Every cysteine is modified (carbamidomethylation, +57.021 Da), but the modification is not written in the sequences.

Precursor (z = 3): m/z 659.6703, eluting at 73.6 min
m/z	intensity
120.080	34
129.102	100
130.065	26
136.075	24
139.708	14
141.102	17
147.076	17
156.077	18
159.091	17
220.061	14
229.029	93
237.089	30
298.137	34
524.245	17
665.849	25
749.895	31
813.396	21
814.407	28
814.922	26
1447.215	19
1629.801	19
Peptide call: KTAWDGSKLITEPAEIM(ox)A, low, 60%
Observed mass: 1975.989 Da
Fragment ions: {"298.14": "int(EPA)", "749.90": "b14++", "237.09": "y2", "814.41": "b15++", "665.85": "b12++", "813.40": "y8-CH4SO", "159.09": "imm(W)"}

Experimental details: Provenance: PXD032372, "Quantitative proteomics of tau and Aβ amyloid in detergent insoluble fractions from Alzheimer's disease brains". Sample: Homo sapiens. Protease used: Lys-N. The mass spectrometer used was Orbitrap Eclipse, with HCD as the fragmentation method.